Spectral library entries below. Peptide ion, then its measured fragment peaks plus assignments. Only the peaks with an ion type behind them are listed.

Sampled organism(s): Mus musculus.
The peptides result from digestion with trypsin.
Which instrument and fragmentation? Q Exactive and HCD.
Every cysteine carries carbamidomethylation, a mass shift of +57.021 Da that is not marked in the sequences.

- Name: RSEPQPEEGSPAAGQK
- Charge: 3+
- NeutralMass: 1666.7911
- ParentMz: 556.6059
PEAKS
- x=129.103 y=142 y1-H2O
- x=147.113 y=61 y1
- x=199.108 y=149 internal-EP-CO
- x=227.103 y=231 internal-EP
- x=240.135 y=48 internal-PAA
- x=244.138 y=53 b2
- x=258.146 y=54 y2-NH3
- x=275.172 y=75 y2
- x=286.164 y=83 y6++
- x=373.185 y=341 b3
- x=470.238 y=88 b4
- x=526.751 y=54 y11-H2O++
- x=535.761 y=85 y11++
- x=570.301 y=323 a5
- x=571.319 y=398 y6
- x=598.296 y=1000 b5
- x=715.376 y=255 y8
- x=826.406 y=56 y9-H2O
- x=844.424 y=314 y9
- x=955.455 y=60 y10-H2O
- x=973.462 y=69 y10
- x=1070.514 y=163 y11
//
Assignment confidence: high, 99%

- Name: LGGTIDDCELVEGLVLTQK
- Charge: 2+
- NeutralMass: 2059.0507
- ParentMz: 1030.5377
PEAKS
- x=216.098 y=148 internal-GGT
- x=311.173 y=406 b4-H2O
- x=329.185 y=385 b4
- x=376.221 y=705 y3
- x=489.306 y=691 y4
- x=588.379 y=187 y5
- x=758.479 y=402 y7
- x=887.519 y=1000 y8
- x=986.584 y=883 y9
- x=1099.687 y=322 y10
- x=1228.726 y=315 y11
- x=1388.744 y=679 y12
- x=1503.778 y=377 y13
- x=1618.811 y=849 y14
//
Assignment confidence: high, 99%